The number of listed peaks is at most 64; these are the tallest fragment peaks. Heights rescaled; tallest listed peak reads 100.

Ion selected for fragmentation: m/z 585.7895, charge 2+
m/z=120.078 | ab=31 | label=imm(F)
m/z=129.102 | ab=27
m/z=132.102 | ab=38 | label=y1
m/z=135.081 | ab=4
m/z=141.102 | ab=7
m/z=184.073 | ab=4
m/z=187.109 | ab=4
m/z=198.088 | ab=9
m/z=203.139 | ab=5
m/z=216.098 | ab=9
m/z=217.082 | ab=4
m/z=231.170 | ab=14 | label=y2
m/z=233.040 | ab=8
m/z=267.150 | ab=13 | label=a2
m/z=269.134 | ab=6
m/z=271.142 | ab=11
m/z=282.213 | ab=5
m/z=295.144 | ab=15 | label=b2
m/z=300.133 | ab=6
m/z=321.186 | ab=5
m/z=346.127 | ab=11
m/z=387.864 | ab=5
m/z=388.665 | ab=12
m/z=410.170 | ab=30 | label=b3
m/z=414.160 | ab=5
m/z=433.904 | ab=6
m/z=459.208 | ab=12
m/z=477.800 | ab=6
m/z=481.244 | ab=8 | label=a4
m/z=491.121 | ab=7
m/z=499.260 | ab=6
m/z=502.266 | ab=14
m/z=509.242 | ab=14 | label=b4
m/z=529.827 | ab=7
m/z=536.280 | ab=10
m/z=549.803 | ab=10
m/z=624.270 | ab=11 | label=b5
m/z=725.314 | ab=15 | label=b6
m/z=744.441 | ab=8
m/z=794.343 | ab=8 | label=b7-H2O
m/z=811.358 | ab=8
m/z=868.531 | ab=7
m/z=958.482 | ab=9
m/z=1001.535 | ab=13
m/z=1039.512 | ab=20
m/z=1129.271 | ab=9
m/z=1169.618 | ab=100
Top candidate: FFDVDTSQVL (confidence 99%)
Modified residues: none | Monoisotopic mass: 1169.5605 Da | Precursor error: +3.4 ppm | Intensity explained: 33% | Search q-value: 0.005 | Protein match: Protein YIPF2 (YIPF2, Q9BWQ6) | Residues: 86-95

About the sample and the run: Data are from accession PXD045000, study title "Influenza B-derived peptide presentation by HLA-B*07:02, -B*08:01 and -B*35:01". organism=Homo sapiens. Sample details: strain: C1R.B*07:02; material: B-lymphoblastoid cells; genotype: transfected with HLA-B*07:02; treatment: uninfected; extract: HLA class I peptides immunopurified with W6/32 antibody; fraction: pool 6. The peptides went into the measurement without being digested by a protease. What were the spectra measured on? Q Exactive.